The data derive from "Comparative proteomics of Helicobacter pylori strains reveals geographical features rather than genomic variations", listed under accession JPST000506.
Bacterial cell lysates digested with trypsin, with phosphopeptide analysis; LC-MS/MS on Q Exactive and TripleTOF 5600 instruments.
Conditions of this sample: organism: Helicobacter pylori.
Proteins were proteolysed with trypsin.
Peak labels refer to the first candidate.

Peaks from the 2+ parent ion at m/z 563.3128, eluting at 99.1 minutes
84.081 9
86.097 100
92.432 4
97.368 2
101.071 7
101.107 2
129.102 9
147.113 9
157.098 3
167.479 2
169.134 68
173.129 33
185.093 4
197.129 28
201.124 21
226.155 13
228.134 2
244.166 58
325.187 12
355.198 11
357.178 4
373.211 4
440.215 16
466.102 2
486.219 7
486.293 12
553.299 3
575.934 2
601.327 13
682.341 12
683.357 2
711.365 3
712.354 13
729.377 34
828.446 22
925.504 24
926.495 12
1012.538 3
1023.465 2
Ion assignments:
ion	m/z
immonium K-NH3	84.081
immonium L/I	86.097
immonium Q	101.071
immonium K	101.107
y1-H2O	129.102
y1	147.113
int SP-CO	157.098
int PV-CO	169.134
a2	173.129
int SP	185.093
int PV	197.129
b2	201.124
y2-H2O	226.155
int VQ	228.134
y2	244.166
int PVQ	325.187
y3-H2O	355.198
int QDI	357.178
y3	373.211
int PVQD	440.215
int QDIE	486.219
y4	486.293
int PVQDI	553.299
y5	601.327
int PVQDIE	682.341
y6-H2O	711.365
y6-NH3	712.354
y6	729.377
y7	828.446
y8	925.504
y9	1012.538
Top candidate: ISPVQDIEPK
Reliability: 0.99
Mods: none
Chemical formula: C50H84N12O17
Monoisotopic mass: 1124.6077 Da
Precursor mass error: +2.9 ppm
Intensity explained: 95%
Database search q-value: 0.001
Protein's organism: Helicobacter pylori
Stretches of unproven order: none